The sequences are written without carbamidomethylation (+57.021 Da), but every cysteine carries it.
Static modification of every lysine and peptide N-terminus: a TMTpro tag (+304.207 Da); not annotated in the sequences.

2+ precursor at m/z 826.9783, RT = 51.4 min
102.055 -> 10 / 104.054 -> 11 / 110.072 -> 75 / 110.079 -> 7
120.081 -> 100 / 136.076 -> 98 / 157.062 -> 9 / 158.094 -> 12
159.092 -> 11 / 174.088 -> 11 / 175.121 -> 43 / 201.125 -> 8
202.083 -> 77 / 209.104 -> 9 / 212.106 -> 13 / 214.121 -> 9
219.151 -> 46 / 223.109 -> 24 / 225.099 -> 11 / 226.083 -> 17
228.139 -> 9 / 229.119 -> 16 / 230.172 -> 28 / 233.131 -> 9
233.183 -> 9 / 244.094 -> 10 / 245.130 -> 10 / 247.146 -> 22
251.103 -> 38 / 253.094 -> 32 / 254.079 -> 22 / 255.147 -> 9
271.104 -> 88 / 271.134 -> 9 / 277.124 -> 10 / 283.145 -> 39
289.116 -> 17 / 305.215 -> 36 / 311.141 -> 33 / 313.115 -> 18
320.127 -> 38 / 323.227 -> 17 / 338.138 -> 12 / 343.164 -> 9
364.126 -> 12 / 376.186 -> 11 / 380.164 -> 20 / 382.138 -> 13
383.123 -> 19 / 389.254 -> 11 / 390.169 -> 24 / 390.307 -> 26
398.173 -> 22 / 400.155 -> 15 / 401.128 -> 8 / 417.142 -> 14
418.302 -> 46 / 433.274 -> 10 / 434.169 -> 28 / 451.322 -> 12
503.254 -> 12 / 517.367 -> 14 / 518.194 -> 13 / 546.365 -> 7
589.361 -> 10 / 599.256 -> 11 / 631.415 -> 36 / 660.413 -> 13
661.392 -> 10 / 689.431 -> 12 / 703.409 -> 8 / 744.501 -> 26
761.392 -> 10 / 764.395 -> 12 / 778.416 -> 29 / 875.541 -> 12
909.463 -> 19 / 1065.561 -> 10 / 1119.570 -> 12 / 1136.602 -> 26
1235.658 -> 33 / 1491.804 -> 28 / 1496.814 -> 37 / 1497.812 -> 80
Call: LVNIMPYELTR, firm, 99%
PTMs: only the fixed ones
Elemental formula: C69[13C]7H126N16[15N]2O20S
Calculated monoisotopic mass: 1651.9292 Da
Mass error: +7.8 ppm
Cleavages seen: 7 of 10
From protein: Receptor-type tyrosine-protein phosphatase F (Ptprf, A2A8L5)
Location: 1661-1671
Organism: Mus musculus
Ion assignments: 136.076 imm(Y), 418.302 b1, 175.121 y1, 305.215 cleaved tag, 631.415 b3, 1235.658 y10, 778.416 y6, 744.501 b4, 390.307 a1, 390.169 internal PYE, 909.463 y7, 517.367 b2, 875.541 b5, 158.094 y1-NH3, 503.254 internal PYEL, 389.254 y3, 104.054 imm(M), 102.055 imm(E), 761.392 y6-NH3

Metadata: The origin of the sample is Mus musculus. Sample details: material: medial prefrontal cortex. Proteins were digested with trypsin. The spectra were recorded on Orbitrap Fusion Lumos.